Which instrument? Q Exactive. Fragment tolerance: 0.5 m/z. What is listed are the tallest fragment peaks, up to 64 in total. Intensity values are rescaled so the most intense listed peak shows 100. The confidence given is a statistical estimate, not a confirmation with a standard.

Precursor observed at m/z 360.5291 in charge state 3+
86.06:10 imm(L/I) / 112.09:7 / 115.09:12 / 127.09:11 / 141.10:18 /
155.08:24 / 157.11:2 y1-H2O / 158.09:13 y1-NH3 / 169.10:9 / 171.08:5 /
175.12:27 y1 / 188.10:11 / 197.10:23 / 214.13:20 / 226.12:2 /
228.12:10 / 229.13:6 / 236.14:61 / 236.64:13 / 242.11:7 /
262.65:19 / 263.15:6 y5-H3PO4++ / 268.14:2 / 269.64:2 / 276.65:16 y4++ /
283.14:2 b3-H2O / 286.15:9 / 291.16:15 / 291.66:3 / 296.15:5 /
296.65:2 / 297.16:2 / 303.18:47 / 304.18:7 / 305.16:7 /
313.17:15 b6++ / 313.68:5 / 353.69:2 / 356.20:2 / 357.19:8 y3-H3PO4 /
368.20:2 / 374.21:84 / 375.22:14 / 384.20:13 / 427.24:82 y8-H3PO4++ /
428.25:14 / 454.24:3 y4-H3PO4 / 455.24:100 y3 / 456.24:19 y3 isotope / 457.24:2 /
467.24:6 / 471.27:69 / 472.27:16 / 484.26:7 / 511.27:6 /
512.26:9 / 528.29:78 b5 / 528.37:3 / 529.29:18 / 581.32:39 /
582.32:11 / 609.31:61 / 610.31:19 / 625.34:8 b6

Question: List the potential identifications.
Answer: KTARAPIS[Phospho]R (85%) or KT[Phospho]ARAPISR (15%)
The fragments leave the site open.

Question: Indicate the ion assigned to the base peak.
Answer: The peak at m/z 455.24 is the ion y3, which here means the last 3 residues (ISR), charge 1+.